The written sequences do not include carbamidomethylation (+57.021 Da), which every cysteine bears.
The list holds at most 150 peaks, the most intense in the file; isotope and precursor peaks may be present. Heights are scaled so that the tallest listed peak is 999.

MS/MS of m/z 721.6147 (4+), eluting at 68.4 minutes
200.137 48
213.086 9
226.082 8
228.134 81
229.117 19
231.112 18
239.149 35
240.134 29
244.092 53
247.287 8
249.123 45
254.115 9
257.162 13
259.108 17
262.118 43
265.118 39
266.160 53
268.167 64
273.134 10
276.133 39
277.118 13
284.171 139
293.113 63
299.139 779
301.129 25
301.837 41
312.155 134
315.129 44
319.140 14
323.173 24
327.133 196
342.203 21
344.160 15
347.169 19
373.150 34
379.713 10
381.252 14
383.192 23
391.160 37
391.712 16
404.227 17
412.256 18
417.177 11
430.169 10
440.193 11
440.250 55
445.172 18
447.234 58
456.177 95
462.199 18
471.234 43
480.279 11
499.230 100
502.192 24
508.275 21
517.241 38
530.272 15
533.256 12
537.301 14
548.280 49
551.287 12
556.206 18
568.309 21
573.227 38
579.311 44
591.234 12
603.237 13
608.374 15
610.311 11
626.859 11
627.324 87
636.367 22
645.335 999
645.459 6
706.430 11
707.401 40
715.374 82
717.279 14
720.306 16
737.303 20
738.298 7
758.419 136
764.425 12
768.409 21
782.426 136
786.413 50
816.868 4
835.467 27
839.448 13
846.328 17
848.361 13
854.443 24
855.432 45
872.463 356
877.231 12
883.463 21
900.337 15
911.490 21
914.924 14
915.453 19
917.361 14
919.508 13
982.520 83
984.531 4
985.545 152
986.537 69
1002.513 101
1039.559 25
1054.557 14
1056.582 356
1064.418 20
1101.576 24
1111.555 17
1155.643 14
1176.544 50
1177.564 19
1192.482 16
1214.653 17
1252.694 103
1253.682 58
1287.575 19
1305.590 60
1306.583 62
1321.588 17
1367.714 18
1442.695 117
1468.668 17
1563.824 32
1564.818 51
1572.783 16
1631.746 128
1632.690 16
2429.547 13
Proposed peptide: YYEFNEAFQKPVDPVALNIPTYHK
Confidence in the match: 0.99
Mods: none | Elemental formula: C137H195N31O38 | Monoisotopic mass: 2882.4279 Da | Mass error: +0.6 ppm | Share of listed intensity explained: 75% | Bonds covered: 20 of 23 | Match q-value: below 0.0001 | From protein: Uncharacterized protein (SMACR_08133, A0A8S8ZDZ7) | Location: 666-689 | Protein's organism: Sordaria macrospora | Neutral mass: 2882.430 Da | Residues the ladder does not order: P11-V12, H23-K24
Matched peaks: internal-DP at 213.086, internal-NE-H2O at 226.082, internal-LN at 228.134, internal-NE at 244.092, internal-EF-CO at 249.123, internal-QK at 257.162, internal-EF-H2O at 259.108, internal-FN at 262.118, internal-TY at 265.118, y2-H2O at 266.160, internal-PVA at 268.167, internal-YH-CO at 273.134, internal-FQ at 276.133, internal-EF at 277.118, y2 at 284.171, internal-YE at 293.113, a2 at 299.139, internal-YH at 301.129, internal-PVD at 312.155, internal-NEA at 315.129, y5^2 at 323.173, b2 at 327.133, internal-AFQ at 347.169, internal-EFN-H2O at 373.150, y6^2 at 379.713, internal-DPVA at 383.192, internal-EFN at 391.160, internal-FQK at 404.227, internal-ALNI at 412.256, internal-KPVD at 440.250, y3 at 447.234, b3 at 456.177, internal-FNEA at 462.199, internal-PTYH at 499.230, internal-PVDPV at 508.275, y4-H2O at 530.272, y4 at 548.280, internal-PVDPVA at 579.311, b4 at 603.237, internal-PVALNI at 608.374, y11^2 at 626.859, y5-H2O at 627.324, y5 at 645.335, b5 at 717.279, y6 at 758.419, y14^2 at 782.426, b6 at 846.328, y7-H2O at 854.443, y7-NH3 at 855.432, y7 at 872.463, b7-NH3 at 900.337, b7 at 917.361, y8 at 985.545, y9-NH3 at 1039.559, y9 at 1056.582, b8 at 1064.418, b19-NH3^2 at 1111.555, y10 at 1155.643, b9 at 1192.482, y21^2 at 1214.653, y11 at 1252.694, y12 at 1367.714, y14 at 1563.824, y14+i at 1564.818, b13 at 1631.746

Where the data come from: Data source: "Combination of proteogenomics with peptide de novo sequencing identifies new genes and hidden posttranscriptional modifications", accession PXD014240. Sampled organism(s): Sordaria macrospora. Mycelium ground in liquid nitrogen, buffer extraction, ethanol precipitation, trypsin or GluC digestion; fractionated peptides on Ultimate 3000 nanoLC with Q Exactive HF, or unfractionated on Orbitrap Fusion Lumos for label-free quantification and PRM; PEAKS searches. Conditions of this sample: strain: R19027 (wild type); genotype: wild type; genome: PRJNA391581; material: mycelium; time: 7 days; medium: BMM liquid medium; method: trypsin digestion, pH 8. The sample was digested using trypsin.